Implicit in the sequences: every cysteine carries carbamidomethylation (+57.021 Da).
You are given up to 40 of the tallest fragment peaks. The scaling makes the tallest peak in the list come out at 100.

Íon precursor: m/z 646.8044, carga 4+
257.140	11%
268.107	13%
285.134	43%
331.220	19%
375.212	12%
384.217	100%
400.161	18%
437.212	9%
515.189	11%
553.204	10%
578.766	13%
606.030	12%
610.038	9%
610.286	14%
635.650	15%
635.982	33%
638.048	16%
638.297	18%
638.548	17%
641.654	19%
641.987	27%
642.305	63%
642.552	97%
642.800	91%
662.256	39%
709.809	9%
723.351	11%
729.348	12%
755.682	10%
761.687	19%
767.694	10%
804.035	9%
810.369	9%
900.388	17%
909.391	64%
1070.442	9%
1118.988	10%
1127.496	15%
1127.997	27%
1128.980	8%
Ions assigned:
| m/z | ion |
|---|---|
| 257.140 | a2 |
| 285.134 | b2 |
| 331.220 | y2 |
| 375.212 | y6-H2O^2+ |
| 384.217 | y6^2+ |
| 400.161 | b3 |
| 437.212 | internal-DHAI |
| 515.189 | internal-HDFD |
| 610.038 | y19^4+ |
| 610.286 | y19^4+ M+1 |
| 641.654 | y15^3+ |
| 641.987 | y15^3+ M+1 |
| 642.305 | p-H2O^4+ |
| 642.552 | p-NH3^4+ |
| 642.800 | p-NH3^4+ M+1 |
| 662.256 | b5 |
| 804.035 | b19^3+ |
| 900.388 | b14-H2O^2+ |
| 909.391 | b14^2+ |
| 1070.442 | b8 |
| 1118.988 | b18-NH3^2+ |
| 1127.496 | b18^2+ |
| 1127.997 | b18^2+ M+1 |
Top hit: FHDFDHRDRGQYQDHAIDRR [fairly confident, 90%]
Formula: C110H158N40O34 | Calculated mass: 2583.1864 Da | Mass error: +0.8 ppm | Bonds covered: 8 of 19 | Organism: Homo sapiens | Precursor neutral mass: 2583.188 Da | Order not fixed by the main ion series: F4-D5, H6-D8, R9-D14, H15-D18

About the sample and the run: Sample: Homo sapiens. Sample details: strain: U2OS; treatment: hydroxyurea; time: 24 h; extract: His10-SUMO-2 conjugate purification (denaturing). Proteins were digested with trypsin. Acquired with HCD fragmentation.